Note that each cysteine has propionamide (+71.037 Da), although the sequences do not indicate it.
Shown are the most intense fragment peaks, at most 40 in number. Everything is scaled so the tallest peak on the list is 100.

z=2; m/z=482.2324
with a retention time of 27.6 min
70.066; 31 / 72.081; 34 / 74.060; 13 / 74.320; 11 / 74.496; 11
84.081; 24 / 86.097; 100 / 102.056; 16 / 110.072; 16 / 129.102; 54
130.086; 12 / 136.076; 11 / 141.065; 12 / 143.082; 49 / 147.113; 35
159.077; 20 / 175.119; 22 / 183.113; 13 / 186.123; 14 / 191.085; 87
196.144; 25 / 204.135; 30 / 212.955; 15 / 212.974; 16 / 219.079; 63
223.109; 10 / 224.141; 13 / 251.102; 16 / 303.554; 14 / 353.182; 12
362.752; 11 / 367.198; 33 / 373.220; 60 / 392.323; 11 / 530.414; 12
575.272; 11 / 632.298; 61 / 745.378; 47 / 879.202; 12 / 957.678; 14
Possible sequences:
#1 SMLGSDPTR (99%)
Modified residues: none | Share of listed intensity explained: 46% | Backbone bonds with an ion: 5 of 8 | Precursor neutral mass: 962.450 Da
Assigned peaks:
70.066; 31 (immonium P) / 72.081; 34 (none) / 74.060; 13 (immonium T) / 74.320; 11 (none) / 74.496; 11 (none)
84.081; 24 (none) / 86.097; 100 (immonium L/I) / 102.056; 16 (none) / 110.072; 16 (none) / 129.102; 54 (none)
130.086; 12 (none) / 136.076; 11 (none) / 141.065; 12 (none) / 143.082; 49 (none) / 147.113; 35 (none)
159.077; 20 (none) / 175.119; 22 (y1) / 183.113; 13 (none) / 186.123; 14 (none) / 191.085; 87 (a2)
196.144; 25 (none) / 204.135; 30 (none) / 212.955; 15 (none) / 212.974; 16 (none) / 219.079; 63 (b2)
223.109; 10 (none) / 224.141; 13 (none) / 251.102; 16 (none) / 303.554; 14 (none) / 353.182; 12 (none)
362.752; 11 (none) / 367.198; 33 (none) / 373.220; 60 (y3) / 392.323; 11 (none) / 530.414; 12 (none)
575.272; 11 (y5) / 632.298; 61 (y6) / 745.378; 47 (y7) / 879.202; 12 (none) / 957.678; 14 (none)

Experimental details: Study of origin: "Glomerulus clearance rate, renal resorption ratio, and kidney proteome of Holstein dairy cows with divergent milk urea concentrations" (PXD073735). Species: Bos taurus. Conditions of this sample: strain: German Holstein; material: kidney cortex and medulla; medium: total mixed ration, 15% crude protein. Cleavage enzyme: trypsin. Measured on Q Exactive HF.